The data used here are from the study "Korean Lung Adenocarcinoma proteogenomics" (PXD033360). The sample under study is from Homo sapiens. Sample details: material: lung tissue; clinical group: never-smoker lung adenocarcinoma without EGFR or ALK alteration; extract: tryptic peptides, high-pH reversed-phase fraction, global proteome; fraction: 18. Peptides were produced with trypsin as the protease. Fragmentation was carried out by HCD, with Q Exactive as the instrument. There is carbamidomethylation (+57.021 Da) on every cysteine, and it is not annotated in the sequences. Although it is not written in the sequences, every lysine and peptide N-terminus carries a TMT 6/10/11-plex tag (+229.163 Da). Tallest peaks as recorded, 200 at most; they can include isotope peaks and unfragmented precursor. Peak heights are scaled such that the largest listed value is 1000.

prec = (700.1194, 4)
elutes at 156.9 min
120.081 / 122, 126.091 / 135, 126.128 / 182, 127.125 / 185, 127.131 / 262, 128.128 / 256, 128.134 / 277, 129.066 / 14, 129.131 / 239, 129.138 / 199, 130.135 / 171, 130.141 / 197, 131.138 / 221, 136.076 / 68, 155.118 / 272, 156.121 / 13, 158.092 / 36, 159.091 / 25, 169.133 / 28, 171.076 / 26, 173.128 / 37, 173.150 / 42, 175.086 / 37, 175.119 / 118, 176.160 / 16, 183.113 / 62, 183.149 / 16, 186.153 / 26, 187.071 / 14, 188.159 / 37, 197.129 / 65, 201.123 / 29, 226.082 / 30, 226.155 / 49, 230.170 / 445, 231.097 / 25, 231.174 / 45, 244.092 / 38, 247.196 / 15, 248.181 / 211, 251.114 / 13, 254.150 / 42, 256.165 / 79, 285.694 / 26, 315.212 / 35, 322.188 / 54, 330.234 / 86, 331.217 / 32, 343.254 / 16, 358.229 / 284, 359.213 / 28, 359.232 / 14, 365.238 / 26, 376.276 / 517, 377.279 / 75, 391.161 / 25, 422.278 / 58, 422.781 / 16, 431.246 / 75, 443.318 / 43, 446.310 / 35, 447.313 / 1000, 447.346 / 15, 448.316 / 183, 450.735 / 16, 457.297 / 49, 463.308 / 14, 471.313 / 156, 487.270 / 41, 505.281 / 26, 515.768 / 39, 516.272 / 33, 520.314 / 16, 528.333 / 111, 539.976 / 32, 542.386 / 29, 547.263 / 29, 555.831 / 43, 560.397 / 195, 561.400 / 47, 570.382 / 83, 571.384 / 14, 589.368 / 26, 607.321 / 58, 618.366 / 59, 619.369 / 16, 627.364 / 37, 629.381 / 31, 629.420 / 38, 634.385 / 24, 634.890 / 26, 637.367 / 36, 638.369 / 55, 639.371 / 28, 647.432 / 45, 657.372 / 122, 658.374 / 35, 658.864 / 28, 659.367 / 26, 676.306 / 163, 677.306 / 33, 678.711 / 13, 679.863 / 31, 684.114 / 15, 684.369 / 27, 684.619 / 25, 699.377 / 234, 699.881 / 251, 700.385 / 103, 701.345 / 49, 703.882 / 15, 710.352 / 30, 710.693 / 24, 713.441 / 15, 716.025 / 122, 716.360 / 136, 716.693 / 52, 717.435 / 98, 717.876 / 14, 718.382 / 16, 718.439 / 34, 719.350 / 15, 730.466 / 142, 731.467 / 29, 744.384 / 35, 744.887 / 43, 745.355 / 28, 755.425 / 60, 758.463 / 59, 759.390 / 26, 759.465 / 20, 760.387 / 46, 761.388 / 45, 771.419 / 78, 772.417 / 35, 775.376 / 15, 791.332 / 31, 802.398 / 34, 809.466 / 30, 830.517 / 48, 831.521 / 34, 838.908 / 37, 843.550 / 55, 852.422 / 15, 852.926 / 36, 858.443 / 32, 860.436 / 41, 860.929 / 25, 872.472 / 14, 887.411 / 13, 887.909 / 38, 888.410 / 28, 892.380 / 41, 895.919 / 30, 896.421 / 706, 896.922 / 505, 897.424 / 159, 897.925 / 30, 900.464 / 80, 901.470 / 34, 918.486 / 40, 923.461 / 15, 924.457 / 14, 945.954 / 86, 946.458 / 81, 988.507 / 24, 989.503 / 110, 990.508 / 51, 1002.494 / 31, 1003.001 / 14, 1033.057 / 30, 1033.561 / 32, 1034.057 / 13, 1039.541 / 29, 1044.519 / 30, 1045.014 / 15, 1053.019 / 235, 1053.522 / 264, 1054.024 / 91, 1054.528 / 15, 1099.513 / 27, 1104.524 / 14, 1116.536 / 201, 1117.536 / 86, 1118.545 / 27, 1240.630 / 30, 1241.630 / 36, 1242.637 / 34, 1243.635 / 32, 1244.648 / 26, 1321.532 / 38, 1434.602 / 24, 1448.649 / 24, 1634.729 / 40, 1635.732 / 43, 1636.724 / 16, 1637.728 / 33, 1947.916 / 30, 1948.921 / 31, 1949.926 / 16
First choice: QIGENETDERFQDVLM[Oxidation]SLAK (99%)
PTMs: oxidation on M16 | Calculated mass: 2796.4370 Da | Error: +4.1 ppm | Cleavages seen: 15 of 19 | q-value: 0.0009 | Protein: Talin-2 (TLN2, Q9Y4G6) | Protein's organism: Homo sapiens | Precursor neutral mass: 2796.448 Da
Assignments:
| m/z | ion |
|---|---|
| 120.081 | Imm-F |
| 126.128 | reporter |
| 127.125 | reporter |
| 127.131 | reporter |
| 128.128 | reporter |
| 128.134 | reporter |
| 129.131 | reporter |
| 129.138 | reporter |
| 130.135 | reporter |
| 130.141 | reporter |
| 131.138 | reporter |
| 173.128 | int(SL-28) |
| 183.113 | int(SL-18) |
| 187.071 | int(GE) |
| 201.123 | int(SL) |
| 226.082 | int(EN-18) |
| 230.170 | whole tag |
| 231.097 | int(ET) |
| 231.174 | whole tag isotope |
| 244.092 | int(EN) |
| 315.212 | y4-18^2+ |
| 330.234 | a1 |
| 358.229 | b1 |
| 359.232 | b1 isotope |
| 376.276 | y1 |
| 377.279 | y1 isotope |
| 391.161 | int(FQD) |
| 443.318 | a2 |
| 447.313 | y2 |
| 448.316 | y2 isotope |
| 471.313 | b2 |
| 528.333 | b3 |
| 542.386 | y3-18 |
| 547.263 | int(RFQD) |
| 560.397 | y3 |
| 561.400 | y3 isotope |
| 629.381 | a4 |
| 629.420 | y4-18 |
| 647.432 | y4 |
| 657.372 | b4 |
| 658.374 | b4 isotope |
| 684.114 | p-64^4+ |
| 684.369 | p-64^4+ isotope |
| 684.619 | p-64^4+ 2nd isotope |
| 730.466 | y5-64 |
| 731.467 | y5-64 isotope |
| 771.419 | b5 |
| 772.417 | b5 isotope |
| 838.908 | b12^2+ |
| 843.550 | y6-64 |
| 872.472 | a6 |
| 887.411 | b13-18^2+ |
| 887.909 | b13-17^2+ |
| 888.410 | b13-17^2+ isotope |
| 896.421 | b13^2+ |
| 896.922 | b13^2+ isotope |
| 897.424 | b13^2+ 2nd isotope |
| 897.925 | b13^2+ 3rd isotope |
| 900.464 | b6 |
| 901.470 | b6 isotope |
| 945.954 | b14^2+ |
| 946.458 | b14^2+ isotope |
| 1002.494 | b15^2+ |
| 1003.001 | b15^2+ isotope |
| 1099.513 | b8-17 |
| 1116.536 | b8 |
| 1117.536 | b8 isotope |
| 1118.545 | b8 2nd isotope |